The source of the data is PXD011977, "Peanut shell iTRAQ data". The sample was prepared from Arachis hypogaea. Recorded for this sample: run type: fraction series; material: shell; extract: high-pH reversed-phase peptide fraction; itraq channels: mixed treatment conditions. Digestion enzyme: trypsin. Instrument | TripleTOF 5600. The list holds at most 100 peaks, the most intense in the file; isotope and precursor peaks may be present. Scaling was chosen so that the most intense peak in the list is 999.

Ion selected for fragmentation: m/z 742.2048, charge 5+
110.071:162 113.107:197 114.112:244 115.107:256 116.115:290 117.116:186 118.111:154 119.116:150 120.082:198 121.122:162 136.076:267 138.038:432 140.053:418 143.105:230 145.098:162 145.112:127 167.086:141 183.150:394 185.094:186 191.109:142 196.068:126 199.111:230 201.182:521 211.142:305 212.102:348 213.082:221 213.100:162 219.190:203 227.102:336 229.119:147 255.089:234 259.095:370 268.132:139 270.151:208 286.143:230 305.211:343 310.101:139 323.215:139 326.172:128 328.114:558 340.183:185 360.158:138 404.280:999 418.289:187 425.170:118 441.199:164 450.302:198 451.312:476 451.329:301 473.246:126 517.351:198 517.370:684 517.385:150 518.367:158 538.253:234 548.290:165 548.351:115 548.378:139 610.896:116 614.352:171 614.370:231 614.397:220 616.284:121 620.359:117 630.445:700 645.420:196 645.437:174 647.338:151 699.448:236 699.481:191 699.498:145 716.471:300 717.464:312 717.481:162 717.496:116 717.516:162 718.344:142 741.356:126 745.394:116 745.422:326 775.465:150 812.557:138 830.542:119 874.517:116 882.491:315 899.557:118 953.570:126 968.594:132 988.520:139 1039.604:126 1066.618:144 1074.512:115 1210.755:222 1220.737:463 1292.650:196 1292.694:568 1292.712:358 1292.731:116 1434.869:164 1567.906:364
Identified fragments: 110.071 = imm(H); 113.107 = reporter ion; 114.112 = reporter ion; 115.107 = reporter ion; 116.115 = reporter ion; 117.116 = reporter ion; 118.111 = reporter ion; 119.116 = reporter ion; 121.122 = reporter ion; 136.076 = imm(Y); 305.211 = intact tag; 326.172 = internal DPL; 328.114 = internal PDD; 404.280 = b1; 425.170 = internal PDDP; 441.199 = internal DDPL; 451.312 = y1; 517.370 = b2; 538.253 = internal PDDPL; 614.370 = y2; 630.445 = b3; 699.481 = b4-H2O; 745.422 = y3; 812.557 = b5-H2O; 882.491 = y4; 1066.618 = y6; 1292.694 = y8
Peptide matches:
1. [iTRAQ8plex]-VLLSIC[Carbamidomethyl]SLLTDPNPDDPLM[Oxidation]PEIAHMYK[iTRAQ8plex] [0.90]
Modifications: an iTRAQ 8-plex tag on the N-terminus, carbamidomethylation on C6, oxidation on M19 and an iTRAQ 8-plex tag on K27; Calculated monoisotopic mass: 3705.9281 Da; Precursor error: +16.0 ppm; Share of listed intensity explained: 36%; Backbone bonds with an ion: 9 of 26; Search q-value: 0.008